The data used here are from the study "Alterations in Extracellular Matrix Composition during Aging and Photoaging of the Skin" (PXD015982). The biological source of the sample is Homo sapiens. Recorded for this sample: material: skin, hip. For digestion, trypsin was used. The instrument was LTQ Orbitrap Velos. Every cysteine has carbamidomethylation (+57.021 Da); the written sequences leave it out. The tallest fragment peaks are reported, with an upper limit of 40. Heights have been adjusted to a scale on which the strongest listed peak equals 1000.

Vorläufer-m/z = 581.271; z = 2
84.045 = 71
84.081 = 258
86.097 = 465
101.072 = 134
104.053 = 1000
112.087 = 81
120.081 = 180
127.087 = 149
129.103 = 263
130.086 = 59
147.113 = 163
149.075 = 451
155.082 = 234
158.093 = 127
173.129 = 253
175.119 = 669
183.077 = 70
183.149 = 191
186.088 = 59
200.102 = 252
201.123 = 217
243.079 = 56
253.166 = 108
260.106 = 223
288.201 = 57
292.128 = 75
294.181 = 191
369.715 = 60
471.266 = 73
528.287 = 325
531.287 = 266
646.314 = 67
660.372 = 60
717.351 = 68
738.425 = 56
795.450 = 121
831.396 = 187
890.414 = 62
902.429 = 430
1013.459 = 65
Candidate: MQANADQVER, probability 0.99
Formula: C45H76N16O18S | Source protein: Envoplakin (EVPL, Q92817) | Position in protein: 46-55 | Organism: Homo sapiens
Fragment matches:
84.045	E-18 immonium
101.072	Q immonium
104.053	M immonium
112.087	R-17 immonium
158.093	y1-17
175.119	y1
186.088	internal AN
200.102	internal QA
243.079	b2-17
260.106	b2
531.287	y4
646.314	y5
717.351	y6
831.396	y7
902.429	y8
1013.459	y9-17